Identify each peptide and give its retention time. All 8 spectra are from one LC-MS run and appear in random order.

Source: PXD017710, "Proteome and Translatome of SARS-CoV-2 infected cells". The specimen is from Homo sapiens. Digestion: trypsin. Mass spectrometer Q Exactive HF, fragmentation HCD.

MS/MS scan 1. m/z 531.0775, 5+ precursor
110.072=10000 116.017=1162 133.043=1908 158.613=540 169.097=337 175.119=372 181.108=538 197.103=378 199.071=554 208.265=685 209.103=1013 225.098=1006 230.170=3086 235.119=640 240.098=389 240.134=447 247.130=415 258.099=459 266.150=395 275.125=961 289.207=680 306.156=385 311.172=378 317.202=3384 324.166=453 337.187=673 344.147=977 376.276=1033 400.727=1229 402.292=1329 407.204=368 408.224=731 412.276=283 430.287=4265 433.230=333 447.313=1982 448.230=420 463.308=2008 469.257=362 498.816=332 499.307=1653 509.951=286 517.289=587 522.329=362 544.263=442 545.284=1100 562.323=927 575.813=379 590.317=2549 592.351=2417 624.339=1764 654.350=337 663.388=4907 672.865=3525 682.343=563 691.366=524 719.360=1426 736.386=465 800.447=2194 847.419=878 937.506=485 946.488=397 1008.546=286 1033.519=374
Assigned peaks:
- 376.276: y1
- 463.308: y2
- 592.351: y3
- 663.388: y4
- 800.447: y5
- 400.727: y5(2+)
- 937.506: y6
- 469.257: y6(2+)
- 1008.546: y7
- 575.813: y9(2+)
- 624.339: y10(2+)
- 672.865: y11(2+)
- 317.202: b1
- 430.287: b2
- 590.317: b3
- 719.360: b4
- 847.419: b5
- 946.488: b6
- 1033.519: b7
- 412.276: b2-H2O
- 289.207: a1
- 402.292: a2
- 562.323: a3
- 691.366: a4
- 169.097: int(PA)
- 181.108: int(AH-CO)
- 197.103: int(SH-CO)
- 209.103: int(AH)
- 225.098: int(SH)
- 235.119: int(HP)
- 240.134: int(PAA)
- 247.130: int(HH-CO)
- 266.150: int(PPA)
- 275.125: int(HH)
- 306.156: int(VSH-H2O)
- 311.172: int(PAAA)
- 324.166: int(VSH)
- 337.187: int(PPAA)
- 408.224: int(PPAAA)
- 448.230: int(PAAAH)
- 545.284: int(PPAAAH)
- 110.072: Imm-H
- 133.043: Imm-C(cam)
- 230.170: whole tag
Assignment: (+229.16)-SLC(+57.02)EQVSHHPPAAAHHAESK(+229.16) - 99%
Retention time: 14.8 min

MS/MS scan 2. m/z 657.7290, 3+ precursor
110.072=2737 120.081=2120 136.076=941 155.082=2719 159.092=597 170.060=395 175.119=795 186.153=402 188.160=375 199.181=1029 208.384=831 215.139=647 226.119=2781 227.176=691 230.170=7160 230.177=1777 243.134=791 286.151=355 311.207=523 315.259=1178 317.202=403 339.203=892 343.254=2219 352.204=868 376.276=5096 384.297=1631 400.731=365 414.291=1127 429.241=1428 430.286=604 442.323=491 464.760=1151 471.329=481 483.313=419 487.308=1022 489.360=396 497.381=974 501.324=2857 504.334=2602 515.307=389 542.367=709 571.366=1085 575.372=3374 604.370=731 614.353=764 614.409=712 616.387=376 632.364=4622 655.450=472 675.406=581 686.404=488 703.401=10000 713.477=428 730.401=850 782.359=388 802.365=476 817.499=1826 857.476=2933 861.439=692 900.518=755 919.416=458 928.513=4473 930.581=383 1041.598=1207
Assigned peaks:
- 376.276: y1
- 504.334: y2
- 575.372: y3
- 817.499: y5
- 930.581: y6
- 343.254: b1
- 414.291: b2
- 501.324: b3
- 632.364: b4
- 703.401: b5
- 857.476: b7
- 928.513: b8
- 1041.598: b9
- 487.308: y2-NH3
- 686.404: y4-H2O
- 483.313: b3-H2O
- 614.353: b4-H2O
- 315.259: a1
- 604.370: a4
- 675.406: a5
- 900.518: a8
- 155.082: int(PG)
- 199.181: int(LL-CO)
- 215.139: int(LE-CO)
- 226.119: int(APG)
- 227.176: int(LL)
- 243.134: int(LE)
- 339.203: int(PGAL)
- 230.170: whole tag
Assignment: (+229.16)-IASMAPGALLLEAQK(+229.16) - 99%
Retention time: 123.9 min

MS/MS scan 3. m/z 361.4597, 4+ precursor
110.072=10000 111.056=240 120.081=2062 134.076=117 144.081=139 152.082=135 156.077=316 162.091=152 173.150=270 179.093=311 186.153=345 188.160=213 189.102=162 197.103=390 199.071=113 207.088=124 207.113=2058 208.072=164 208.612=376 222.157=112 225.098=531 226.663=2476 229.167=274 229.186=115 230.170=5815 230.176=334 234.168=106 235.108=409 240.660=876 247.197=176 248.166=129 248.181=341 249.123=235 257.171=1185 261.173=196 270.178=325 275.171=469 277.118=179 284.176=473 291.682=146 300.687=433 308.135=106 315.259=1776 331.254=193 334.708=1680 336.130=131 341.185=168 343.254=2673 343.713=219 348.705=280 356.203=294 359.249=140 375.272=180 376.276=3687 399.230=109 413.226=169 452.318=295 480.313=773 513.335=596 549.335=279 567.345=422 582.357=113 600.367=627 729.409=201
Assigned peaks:
- 376.276: y1
- 513.335: y2
- 257.171: y2(2+)
- 600.367: y3
- 300.687: y3(2+)
- 729.409: y4
- 343.254: b1
- 480.313: b2
- 240.660: b2(2+)
- 567.345: b3
- 284.176: b3(2+)
- 359.249: y1-NH3
- 582.357: y3-H2O
- 291.682: y3-H2O(2+)
- 356.203: y4-H2O(2+)
- 549.335: b3-H2O
- 275.171: b3-H2O(2+)
- 348.705: b4-H2O(2+)
- 413.226: b5-H2O(2+)
- 315.259: a1
- 452.318: a2
- 197.103: int(HS-CO)
- 207.088: int(HS-H2O)
- 207.113: int(SF-CO)
- 225.098: int(HS)
- 235.108: int(SF)
- 249.123: int(FE-CO)
- 277.118: int(FE)
- 110.072: Imm-H
- 120.081: Imm-F
- 230.170: whole tag
Assignment: (+229.16)-LHSFESHK(+229.16) - 99%
Retention time: 22.9 min

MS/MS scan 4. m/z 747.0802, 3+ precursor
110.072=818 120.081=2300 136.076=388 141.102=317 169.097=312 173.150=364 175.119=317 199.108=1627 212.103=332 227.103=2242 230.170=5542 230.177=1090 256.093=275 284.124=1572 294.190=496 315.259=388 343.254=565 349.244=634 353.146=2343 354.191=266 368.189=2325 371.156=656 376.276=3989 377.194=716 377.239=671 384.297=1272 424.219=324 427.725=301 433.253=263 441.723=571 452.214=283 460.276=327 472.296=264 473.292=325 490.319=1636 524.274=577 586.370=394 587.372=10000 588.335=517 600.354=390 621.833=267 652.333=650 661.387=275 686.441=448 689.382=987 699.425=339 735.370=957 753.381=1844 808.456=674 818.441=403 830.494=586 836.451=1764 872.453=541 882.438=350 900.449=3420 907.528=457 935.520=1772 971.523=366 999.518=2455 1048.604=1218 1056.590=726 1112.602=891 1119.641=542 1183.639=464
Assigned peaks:
- 376.276: y1
- 490.319: y2
- 587.372: y3
- 294.190: y3(2+)
- 686.441: y4
- 830.494: y6
- 1056.590: y8
- 377.239: b1
- 524.274: b2
- 652.333: b3
- 753.381: b4
- 900.449: b5
- 999.518: b6
- 1112.602: b7
- 1183.639: b8
- 473.292: y2-NH3
- 661.387: y11-H2O(2+)
- 460.276: b2-CH4SO
- 588.335: b3-CH4SO
- 689.382: b4-CH4SO
- 735.370: b4-H2O
- 836.451: b5-CH4SO
- 882.438: b5-H2O
- 935.520: b6-CH4SO
- 1048.604: b7-CH4SO
- 1119.641: b8-CH4SO
- 349.244: a1
- 872.453: a5
- 971.523: a6
- 141.102: int(AP-CO)
- 169.097: int(AP)
- 199.108: int(PE-CO)
- 212.103: int(PN)
- 227.103: int(PE)
- 284.124: int(PEG)
- 371.156: int(PEGS)
- 120.081: Imm-F
- 230.170: whole tag
Assignment: (+229.16)-FM(+15.99)QTFVLAPEGSVPNK(+229.16) - 99%
Retention time: 102.8 min

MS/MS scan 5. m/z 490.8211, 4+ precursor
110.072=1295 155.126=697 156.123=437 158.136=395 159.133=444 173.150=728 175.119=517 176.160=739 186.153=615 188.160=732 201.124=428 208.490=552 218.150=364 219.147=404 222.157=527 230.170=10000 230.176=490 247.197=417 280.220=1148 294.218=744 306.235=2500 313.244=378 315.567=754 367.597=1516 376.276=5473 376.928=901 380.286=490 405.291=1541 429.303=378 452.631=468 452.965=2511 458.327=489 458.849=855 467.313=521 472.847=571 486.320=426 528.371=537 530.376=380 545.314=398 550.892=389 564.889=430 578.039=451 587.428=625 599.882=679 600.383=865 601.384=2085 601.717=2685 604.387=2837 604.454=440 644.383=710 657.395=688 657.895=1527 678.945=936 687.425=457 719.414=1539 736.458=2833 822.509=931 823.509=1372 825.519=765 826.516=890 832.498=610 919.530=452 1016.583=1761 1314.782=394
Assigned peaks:
- 376.276: y1
- 604.387: y3
- 719.414: y4
- 832.498: y5
- 919.530: y6
- 1016.583: y7
- 687.425: y8(2+)
- 587.428: b1
- 294.218: b1(2+)
- 472.847: b2(2+)
- 315.567: b2(3+)
- 564.889: b4(2+)
- 376.928: b4(3+)
- 678.945: b6(2+)
- 452.965: b6(3+)
- 736.458: b7(2+)
- 486.320: precursor-H2O(4+)
- 230.170: whole tag
Assignment: (+229.16)-K(+229.16)K(+229.16)PSLDDLK(+229.16) - 99%
Retention time: 54.5 min

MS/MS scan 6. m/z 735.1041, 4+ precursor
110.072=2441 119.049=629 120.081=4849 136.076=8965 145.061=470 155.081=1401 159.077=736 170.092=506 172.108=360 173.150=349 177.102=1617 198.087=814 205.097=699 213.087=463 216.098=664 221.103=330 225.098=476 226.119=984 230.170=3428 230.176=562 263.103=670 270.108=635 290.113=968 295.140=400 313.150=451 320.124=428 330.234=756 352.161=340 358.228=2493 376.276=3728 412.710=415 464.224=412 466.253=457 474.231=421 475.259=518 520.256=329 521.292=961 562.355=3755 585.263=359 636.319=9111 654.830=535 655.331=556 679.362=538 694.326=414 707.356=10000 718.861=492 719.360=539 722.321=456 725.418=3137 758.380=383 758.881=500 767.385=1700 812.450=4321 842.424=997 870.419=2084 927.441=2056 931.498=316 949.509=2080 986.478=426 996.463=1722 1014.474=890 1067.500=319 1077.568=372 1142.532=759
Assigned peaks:
- 376.276: y1
- 562.355: y2
- 725.418: y3
- 812.450: y4
- 949.509: y5
- 475.259: y5(2+)
- 1077.568: y6
- 654.830: y9(2+)
- 718.861: y11(2+)
- 767.385: y12(2+)
- 358.228: b1
- 521.292: b2
- 636.319: b3
- 707.356: b4
- 870.419: b5
- 927.441: b6
- 1014.474: b7
- 1142.532: b9
- 931.498: y5-H2O
- 466.253: y5-H2O(2+)
- 758.380: y12-H2O(2+)
- 996.463: b7-H2O
- 1067.500: b8-H2O
- 330.234: a1
- 679.362: a4
- 842.424: a5
- 986.478: a7
- 145.061: int(GS)
- 155.081: int(PG)
- 159.077: int(SA)
- 177.102: int(GF-CO)
- 198.087: int(SQ-H2O)
- 205.097: int(GF)
- 213.087: int(DP)
- 216.098: int(SQ)
- 225.098: int(HS)
- 226.119: int(PGA)
- 263.103: int(FD)
- 270.108: int(DPG)
- 313.150: int(PGAS)
- 320.124: int(GFD)
- 110.072: Imm-H
- 120.081: Imm-F
- 136.076: Imm-Y
- 230.170: whole tag
- 655.331: y9(2+) M+1
- 719.360: y11(2+) M+1
- 758.881: y12-H2O(2+) M+1
Assignment: (+229.16)-QYDAYGSAGFDPGASGSQHSYWK(+229.16) - 99%
Retention time: 75.9 min

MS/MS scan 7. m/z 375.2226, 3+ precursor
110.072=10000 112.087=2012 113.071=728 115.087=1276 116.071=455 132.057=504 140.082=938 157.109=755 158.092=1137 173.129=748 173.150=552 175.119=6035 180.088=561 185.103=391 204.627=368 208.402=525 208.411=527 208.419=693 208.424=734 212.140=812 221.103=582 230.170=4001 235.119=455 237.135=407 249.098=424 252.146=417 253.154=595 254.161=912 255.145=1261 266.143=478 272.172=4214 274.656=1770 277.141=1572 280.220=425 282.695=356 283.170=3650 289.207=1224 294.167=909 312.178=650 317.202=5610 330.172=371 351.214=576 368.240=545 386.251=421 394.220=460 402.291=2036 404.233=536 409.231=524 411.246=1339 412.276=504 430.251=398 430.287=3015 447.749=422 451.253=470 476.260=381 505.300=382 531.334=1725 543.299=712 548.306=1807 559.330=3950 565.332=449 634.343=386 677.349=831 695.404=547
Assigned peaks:
- 175.119: y1
- 272.172: y2
- 565.332: y4
- 283.170: y4(2+)
- 404.233: y6(2+)
- 317.202: b1
- 430.287: b2
- 559.330: b3
- 157.109: y1-H2O
- 158.092: y1-NH3
- 254.161: y2-H2O
- 255.145: y2-NH3
- 411.246: y3-NH3
- 548.306: y4-NH3
- 274.656: y4-NH3(2+)
- 677.349: y5-NH3
- 412.276: b2-H2O
- 289.207: a1
- 402.291: a2
- 531.334: a3
- 294.167: int(HR)
- 110.072: Imm-H
- 112.087: Imm-R-NH3
- 230.170: whole tag
Assignment: (+229.16)-SLEHRPR - 99%
Retention time: 8.9 min

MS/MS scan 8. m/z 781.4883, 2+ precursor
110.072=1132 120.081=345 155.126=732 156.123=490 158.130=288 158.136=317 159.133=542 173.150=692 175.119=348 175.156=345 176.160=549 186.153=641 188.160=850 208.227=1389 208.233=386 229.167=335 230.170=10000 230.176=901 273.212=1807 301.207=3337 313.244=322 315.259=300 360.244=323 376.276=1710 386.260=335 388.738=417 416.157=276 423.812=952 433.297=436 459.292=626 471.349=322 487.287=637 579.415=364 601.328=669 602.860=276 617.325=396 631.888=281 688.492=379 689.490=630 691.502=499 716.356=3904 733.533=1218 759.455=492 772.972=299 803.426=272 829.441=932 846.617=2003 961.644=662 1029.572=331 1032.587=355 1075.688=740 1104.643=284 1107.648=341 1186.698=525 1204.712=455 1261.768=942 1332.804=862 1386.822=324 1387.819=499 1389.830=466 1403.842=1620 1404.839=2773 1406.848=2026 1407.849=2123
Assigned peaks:
- 376.276: y1
- 733.533: y2
- 846.617: y3
- 961.644: y4
- 1075.688: y5
- 1261.768: y6
- 301.207: b1
- 487.287: b2
- 601.328: b3
- 716.356: b4
- 829.441: b5
- 1186.698: b6
- 273.212: a1
- 459.292: a2
- 772.972: precursor-NH3(2+)
- 416.157: int(WND)
- 230.170: whole tag
Assignment: (+229.16)-AWNDIK(+229.16)K(+229.16) - 99%
Retention time: 51.8 min